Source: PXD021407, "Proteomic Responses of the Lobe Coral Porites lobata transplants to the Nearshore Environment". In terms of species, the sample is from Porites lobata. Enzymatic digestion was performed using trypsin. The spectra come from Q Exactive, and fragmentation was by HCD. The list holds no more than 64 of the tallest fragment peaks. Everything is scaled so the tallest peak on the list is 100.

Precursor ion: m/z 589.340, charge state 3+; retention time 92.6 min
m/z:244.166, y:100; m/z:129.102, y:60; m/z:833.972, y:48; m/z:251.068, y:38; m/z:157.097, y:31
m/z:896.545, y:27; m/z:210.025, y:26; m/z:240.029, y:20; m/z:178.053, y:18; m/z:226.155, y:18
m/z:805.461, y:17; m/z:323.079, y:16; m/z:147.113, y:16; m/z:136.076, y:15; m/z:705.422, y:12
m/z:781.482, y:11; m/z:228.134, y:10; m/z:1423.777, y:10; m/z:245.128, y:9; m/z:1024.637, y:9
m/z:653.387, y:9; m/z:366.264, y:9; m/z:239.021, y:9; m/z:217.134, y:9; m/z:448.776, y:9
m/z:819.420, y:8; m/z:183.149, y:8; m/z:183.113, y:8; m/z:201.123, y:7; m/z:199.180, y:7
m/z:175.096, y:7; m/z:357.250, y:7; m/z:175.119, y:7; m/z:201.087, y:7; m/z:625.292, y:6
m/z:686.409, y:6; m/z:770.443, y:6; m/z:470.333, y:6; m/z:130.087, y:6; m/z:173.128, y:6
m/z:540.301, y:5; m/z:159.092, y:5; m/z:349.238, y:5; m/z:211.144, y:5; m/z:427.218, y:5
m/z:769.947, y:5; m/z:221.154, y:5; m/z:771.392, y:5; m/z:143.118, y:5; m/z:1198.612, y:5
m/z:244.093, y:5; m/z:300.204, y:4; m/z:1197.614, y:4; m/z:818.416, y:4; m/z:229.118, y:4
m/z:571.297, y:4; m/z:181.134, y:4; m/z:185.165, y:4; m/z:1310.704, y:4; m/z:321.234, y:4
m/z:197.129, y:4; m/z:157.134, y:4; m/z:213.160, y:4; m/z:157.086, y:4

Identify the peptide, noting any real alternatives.
VGAENASLKPITDLLPK (confidence 0.99)

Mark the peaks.
147.11 -> y1 | 244.17 -> y2 | 357.25 -> y3 | 470.33 -> y4 | 686.41 -> y6 | 896.55 -> y8 | 448.78 -> y8++ | 1024.64 -> y9 | 705.42 -> y13++ | 769.95 -> y14++ | 805.46 -> y15++ | 833.97 -> y16++ | 157.10 -> b2 | 228.13 -> b3 | 130.09 -> y1-NH3 | 226.16 -> y2-H2O | 781.48 -> y7-H2O | 129.10 -> a2 | 173.13 -> SL-CO internal | 183.11 -> SL-H2O internal | 183.15 -> PI-CO internal | 201.09 -> AE internal | 201.12 -> SL internal | 211.14 -> PI internal | 229.12 -> DL internal | 244.09 -> EN internal | 427.22 -> PITD internal | 540.30 -> PITDL internal | 653.39 -> PITDLL internal | 770.44 -> y14++ 13C

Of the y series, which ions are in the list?
y1, y2, y3, y4, y6, y8, y9, y13, y14, y15 and y16.